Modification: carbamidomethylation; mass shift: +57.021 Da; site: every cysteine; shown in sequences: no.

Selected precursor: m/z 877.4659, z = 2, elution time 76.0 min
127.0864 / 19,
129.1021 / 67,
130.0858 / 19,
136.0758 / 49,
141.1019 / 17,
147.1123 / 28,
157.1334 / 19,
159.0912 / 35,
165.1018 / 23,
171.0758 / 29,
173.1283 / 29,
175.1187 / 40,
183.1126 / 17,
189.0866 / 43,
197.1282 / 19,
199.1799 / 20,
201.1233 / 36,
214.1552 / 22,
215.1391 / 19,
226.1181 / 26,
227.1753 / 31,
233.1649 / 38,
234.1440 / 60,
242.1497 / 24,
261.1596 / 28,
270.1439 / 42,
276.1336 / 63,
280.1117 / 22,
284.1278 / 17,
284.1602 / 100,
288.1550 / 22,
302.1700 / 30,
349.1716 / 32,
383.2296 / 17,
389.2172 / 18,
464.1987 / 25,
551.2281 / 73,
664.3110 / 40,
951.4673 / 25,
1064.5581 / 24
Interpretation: TSLFQLLSSIISDDSK
How sure: 99%
Other candidates: -
Molecular formula: C77H128N18O28
Calculated mass: 1752.9145 Da
Share of listed intensity explained: 75%
Bond coverage: 10 of 15
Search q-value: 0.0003
Neutral mass: 1752.917 Da
Annotation:
147.1123	y1+ +K
234.1440	y2+ +S
349.1716	y3+ +D
464.1987	y4+ +D
551.2281	y5+ +S
664.3110	y6+ +I
951.4673	y9+ +SSI
1064.5581	y10+ +L
189.0866	b2+ +TS
302.1700	b3+ +L
129.1021	y1-H2O+
130.0858	y1-NH3+
171.0758	b2-H2O+
284.1602	b3-H2O+
173.1283	internal SL-CO
183.1126	internal SL-H2O
199.1799	internal LL-CO
201.1233	internal SL
214.1552	internal QL-CO
227.1753	internal LL
233.1649	internal LF-CO
242.1497	internal QL
261.1596	internal LF
270.1439	internal LSS-H2O
276.1336	internal FQ
288.1550	internal LSS
389.2172	internal LFQ

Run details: Enzymatic digestion was performed using trypsin. Dissociation method: HCD.